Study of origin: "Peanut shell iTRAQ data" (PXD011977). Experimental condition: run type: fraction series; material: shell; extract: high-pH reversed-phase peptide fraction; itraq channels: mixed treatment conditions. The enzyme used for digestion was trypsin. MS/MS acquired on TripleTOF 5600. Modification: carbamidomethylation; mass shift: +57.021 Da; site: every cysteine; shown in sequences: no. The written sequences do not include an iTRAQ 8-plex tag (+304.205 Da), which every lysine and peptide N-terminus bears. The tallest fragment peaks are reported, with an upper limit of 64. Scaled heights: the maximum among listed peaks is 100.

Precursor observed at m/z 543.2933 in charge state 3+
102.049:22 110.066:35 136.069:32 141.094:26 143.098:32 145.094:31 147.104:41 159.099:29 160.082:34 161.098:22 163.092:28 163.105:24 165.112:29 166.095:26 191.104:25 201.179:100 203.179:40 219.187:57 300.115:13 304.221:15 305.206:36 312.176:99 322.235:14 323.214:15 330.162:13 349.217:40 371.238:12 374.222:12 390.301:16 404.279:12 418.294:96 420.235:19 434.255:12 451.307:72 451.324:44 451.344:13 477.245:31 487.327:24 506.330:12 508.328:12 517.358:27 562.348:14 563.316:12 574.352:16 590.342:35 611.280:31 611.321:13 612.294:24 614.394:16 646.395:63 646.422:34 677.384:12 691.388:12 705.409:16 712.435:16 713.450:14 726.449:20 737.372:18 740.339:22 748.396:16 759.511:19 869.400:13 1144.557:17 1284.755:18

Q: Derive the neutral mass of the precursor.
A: Neutral mass = 3 × (m/z − 1.00728) = 1626.858 Da.

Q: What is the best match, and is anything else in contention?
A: IVEIEEPSDHR - near certain

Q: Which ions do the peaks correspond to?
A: y2 (312.176); y5 (611.280); y6 (740.339); b1 (418.294); b2 (517.358); b3 (646.395); a1 (390.301); int PSD (300.115)